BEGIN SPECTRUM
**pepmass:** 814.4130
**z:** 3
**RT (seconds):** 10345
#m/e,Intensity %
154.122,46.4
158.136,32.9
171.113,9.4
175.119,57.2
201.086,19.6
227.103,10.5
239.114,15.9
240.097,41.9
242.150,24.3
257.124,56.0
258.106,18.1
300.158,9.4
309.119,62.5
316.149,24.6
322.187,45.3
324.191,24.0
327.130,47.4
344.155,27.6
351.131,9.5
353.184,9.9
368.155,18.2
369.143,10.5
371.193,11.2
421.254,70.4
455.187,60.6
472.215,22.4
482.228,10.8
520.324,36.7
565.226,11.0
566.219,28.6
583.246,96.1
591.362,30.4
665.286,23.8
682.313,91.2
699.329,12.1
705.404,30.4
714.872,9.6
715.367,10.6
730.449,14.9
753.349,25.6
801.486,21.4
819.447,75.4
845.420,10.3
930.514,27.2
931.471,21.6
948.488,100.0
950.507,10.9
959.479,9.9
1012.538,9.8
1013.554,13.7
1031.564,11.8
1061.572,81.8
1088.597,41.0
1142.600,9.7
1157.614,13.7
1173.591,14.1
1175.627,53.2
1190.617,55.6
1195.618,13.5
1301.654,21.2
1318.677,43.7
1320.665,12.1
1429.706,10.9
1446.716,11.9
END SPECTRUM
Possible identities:
1. [-17.0265]-QSQQQVAELQQELENNAVVFR (0.99)
Chemical formula: C104H165N31O37 | Precursor mass error: +7.7 ppm | Bonds covered: 16 of 20 | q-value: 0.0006 | Observed mass: 2440.217 Da | Order not shown by the fragments: Q1-Q3, E8-Q10
Identified fragments: y(8) (948.49) | b(5) (583.25) | b(6) (682.31) | y(9) (1061.57) | y(7) (819.45) | y(3) (421.25) | b(3)-H2O (309.12) | b(4) (455.19) | y(1) (175.12) | int QQ (257.12) | y(10) (1190.62) | b(3) (327.13) | y(2) (322.19) | y(11) (1318.68) | int QE-H2O (240.10) | y(4) (520.32) | y(5) (591.36) | y(6) (705.40) | b(5)-NH3 (566.22) | int SQQ (344.16) | b(7) (753.35) | int LQ (242.15) | b(6)-NH3 (665.29) | int SQQQ (472.22) | y(11)-NH3 (1301.65) | int AE (201.09) | int QE (258.11) | y(10)-NH3 (1173.59) | int ELQ (371.19) | y(12)-NH3 (1429.71) | int ELQ-H2O (353.18) | int VA (171.11)

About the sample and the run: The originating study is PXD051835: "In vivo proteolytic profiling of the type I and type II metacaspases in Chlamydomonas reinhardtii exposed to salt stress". Biological source: Chlamydomonas reinhardtii. The study maps in vivo protease substrates of the two metacaspases (type I and type II) of the green alga Chlamydomonas reinhardtii under standard conditions and salt stress. Wild type and each metacaspase mutant were differentially labelled at protein N-termini, mixed 1:1, and N-terminal peptides enriched, giving four mixed samples (two mutants by two conditions). Experimental condition: material: cells; extract: N-terminal peptides enriched by strong cation exchange; mix: wild type (light label) and metacaspase mutant (heavy label). The proteins had been digested by trypsin. The fragmentation method was HCD, and the measurements were made on Q Exactive HF.